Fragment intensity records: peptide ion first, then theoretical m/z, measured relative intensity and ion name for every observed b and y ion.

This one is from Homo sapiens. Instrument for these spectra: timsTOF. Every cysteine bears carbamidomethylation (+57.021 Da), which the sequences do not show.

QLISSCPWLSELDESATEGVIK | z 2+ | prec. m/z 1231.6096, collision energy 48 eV
(355.234 | 91) [b3]
(545.329 | 62) [y5]
(689.329 | 40) [b6]
(804.446 | 68) [y8]
(972.461 | 100) [b8]
(1085.545 | 53) [b9]
(1377.674 | 53) [y13]

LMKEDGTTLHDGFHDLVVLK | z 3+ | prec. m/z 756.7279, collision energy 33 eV
(359.265 | 70) [y3]
(514.300 | 61) [y9^2+]
(563.782 | 100) [b10^2+]
(876.413 | 34) [b8]
(883.957 | 32) [y16^2+]
(948.479 | 91) [y17^2+]
(955.459 | 58) [b17^2+]
(1004.993 | 78) [b18^2+]
(1012.526 | 71) [y18^2+]
(1027.594 | 33) [y9]
(1078.046 | 46) [y19^2+]

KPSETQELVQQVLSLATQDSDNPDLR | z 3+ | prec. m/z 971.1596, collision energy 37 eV
(288.203 | 59) [y2]
(403.230 | 62) [y3]
(500.283 | 78) [y4]
(530.239 | 61) [y9^2+]
(543.277 | 43) [b5]
(580.763 | 88) [y10^2+]
(614.326 | 100) [y5]
(634.828 | 33) [b11^2+]
(684.362 | 45) [b12^2+]
(716.339 | 44) [y13^2+]
(729.353 | 52) [y6]
(740.904 | 72) [b13^2+]
(772.881 | 80) [y14^2+]
(784.420 | 53) [b14^2+]
(816.385 | 61) [y7]
(840.962 | 44) [b15^2+]
(876.481 | 64) [b16^2+]
(886.445 | 27) [y16^2+]
(913.463 | 24) [b8]
(927.004 | 29) [b17^2+]
(931.412 | 23) [y8]
(950.474 | 65) [y17^2+]
(991.034 | 23) [b18^2+]
(1012.531 | 17) [b9]
(1059.470 | 43) [y9]
(1092.063 | 58) [b20^2+]
(1140.589 | 26) [b10]
(1149.577 | 77) [b21^2+]
(1160.518 | 36) [y10]
(1206.598 | 51) [b22^2+]
(1231.555 | 19) [y11]
(1367.717 | 31) [b12]
(1369.180 | 15) [b25^2+]
(1431.671 | 58) [y13]
(1480.801 | 26) [b13]
(1544.755 | 15) [y14]

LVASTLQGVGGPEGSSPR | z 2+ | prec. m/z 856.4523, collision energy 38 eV
(213.160 | 39) [b2]
(284.197 | 27) [b3]
(359.204 | 22) [y3]
(371.229 | 26) [b4]
(472.277 | 28) [b5]
(503.257 | 30) [y5]
(585.361 | 21) [b6]
(713.419 | 45) [b7]
(729.353 | 23) [y7]
(770.441 | 35) [b8]
(786.374 | 29) [y8]
(843.396 | 100) [y9]
(869.509 | 15) [b9]
(926.531 | 19) [b10]
(942.464 | 19) [y10]
(983.552 | 12) [b11]
(999.485 | 31) [y11]
(1127.544 | 23) [y12]
(1209.647 | 11) [b13]
(1240.628 | 22) [y13]
(1341.676 | 17) [y14]
(1353.701 | 20) [b15]
(1499.745 | 19) [y16]

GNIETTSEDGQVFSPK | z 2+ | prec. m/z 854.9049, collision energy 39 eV
(285.156 | 80) [b3]
(331.198 | 100) [y3]
(414.198 | 69) [b4]
(478.266 | 28) [y4]
(515.246 | 49) [b5]
(577.334 | 83) [y5]
(616.294 | 83) [b6]
(703.326 | 67) [b7]
(762.414 | 63) [y7]
(832.368 | 48) [b8]
(877.441 | 42) [y8]
(947.395 | 56) [b9]
(1006.484 | 40) [y9]
(1093.516 | 62) [y10]
(1194.564 | 57) [y11]
(1231.544 | 48) [b12]
(1295.611 | 29) [y12]
(1424.654 | 44) [y13]
(1465.644 | 47) [b14]

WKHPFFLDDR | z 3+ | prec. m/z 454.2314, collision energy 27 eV
(290.146 | 55) [y2]
(315.182 | 44) [b2]
(405.173 | 94) [y3]
(452.240 | 42) [b3]
(455.227 | 48) [y7^2+]
(478.761 | 72) [b7^2+]
(518.257 | 44) [y4]
(523.756 | 64) [y8^2+]
(549.293 | 67) [b4]
(593.788 | 93) [b9^2+]
(665.325 | 100) [y5]
(696.362 | 49) [b5]
(812.394 | 43) [y6]
(843.430 | 20) [b6]
(909.446 | 63) [y7]
(1046.505 | 25) [y8]

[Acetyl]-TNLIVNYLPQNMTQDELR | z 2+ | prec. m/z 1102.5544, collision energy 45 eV
(258.108 | 47) [b2]
(371.193 | 63) [b3]
(417.246 | 56) [y3]
(484.277 | 100) [b4]
(532.273 | 61) [y4]
(583.345 | 52) [b5]
(660.331 | 31) [y5]
(697.388 | 46) [b6]
(761.379 | 41) [y6]
(860.451 | 86) [b7]
(892.419 | 24) [y7]
(973.535 | 28) [b8]
(1006.462 | 17) [y8]
(1134.521 | 28) [y9]
(1231.574 | 50) [y10]
(1344.658 | 33) [y11]
(1507.721 | 39) [y12]
(1621.764 | 32) [y13]

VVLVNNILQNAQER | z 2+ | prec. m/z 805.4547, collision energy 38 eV
(304.162 | 25) [y2]
(312.228 | 29) [b3]
(411.297 | 79) [b4]
(432.220 | 19) [y3]
(503.257 | 14) [y4]
(525.340 | 19) [b5]
(617.300 | 76) [y5]
(639.382 | 21) [b6]
(745.359 | 85) [y6]
(752.466 | 42) [b7]
(858.443 | 100) [y7]
(865.551 | 14) [b8]
(971.527 | 28) [y8]
(993.609 | 13) [b9]
(1085.570 | 56) [y9]
(1107.652 | 19) [b10]
(1178.689 | 9) [b11]
(1199.613 | 60) [y10]
(1298.681 | 14) [y11]
(1306.748 | 17) [b12]
(1411.765 | 15) [y12]

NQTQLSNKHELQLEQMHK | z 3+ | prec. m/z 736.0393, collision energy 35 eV
(243.109 | 44) [b2]
(284.172 | 33) [y2]
(344.156 | 69) [b3]
(415.212 | 42) [y3]
(526.268 | 15) [b9^2+]
(585.299 | 30) [b5]
(590.789 | 49) [b10^2+]
(647.331 | 33) [b11^2+]
(672.313 | 34) [y5]
(711.360 | 56) [b12^2+]
(785.397 | 20) [y6]
(811.409 | 63) [y13^2+]
(867.951 | 34) [y14^2+]
(913.456 | 24) [y7]
(914.469 | 47) [b8]
(931.981 | 39) [y15^2+]
(982.505 | 100) [y16^2+]
(1026.540 | 13) [y8]
(1030.503 | 43) [b17^2+]
(1051.528 | 21) [b9]
(1155.583 | 45) [y9]
(1180.571 | 20) [b10]
(1292.642 | 24) [y10]